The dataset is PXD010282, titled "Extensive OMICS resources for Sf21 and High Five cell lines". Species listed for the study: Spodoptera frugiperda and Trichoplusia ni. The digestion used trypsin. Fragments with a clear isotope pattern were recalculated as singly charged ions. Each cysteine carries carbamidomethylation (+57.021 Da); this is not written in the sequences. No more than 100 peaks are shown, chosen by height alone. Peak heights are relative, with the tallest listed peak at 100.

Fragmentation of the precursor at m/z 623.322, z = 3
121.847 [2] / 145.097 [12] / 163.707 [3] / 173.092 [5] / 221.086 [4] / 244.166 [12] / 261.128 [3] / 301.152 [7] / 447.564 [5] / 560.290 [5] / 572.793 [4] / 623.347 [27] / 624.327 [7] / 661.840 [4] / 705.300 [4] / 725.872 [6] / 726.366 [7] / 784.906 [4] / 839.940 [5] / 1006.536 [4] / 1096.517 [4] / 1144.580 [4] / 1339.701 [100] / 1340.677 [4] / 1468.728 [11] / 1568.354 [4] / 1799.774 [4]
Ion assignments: 244.166 y2, 1339.701 y12, 1468.728 y13, 173.092 b2, 301.152 b3, 661.840 y12-NH3^2, 725.872 y13-H2O^2, 726.366 y13-NH3^2, 145.097 a2
Leading candidate: TAQVEPVDNTAERVNPK (fairly confident, 90%)
Elemental formula: C78H130N24O29 | Theoretical neutral mass: 1866.9436 Da | Explained intensity: 62% | Bonds covered: 5 of 16 | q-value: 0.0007 | Observed mass: 1866.944 Da | Order taken from the database: T1-A2, P6-N15, P16-K17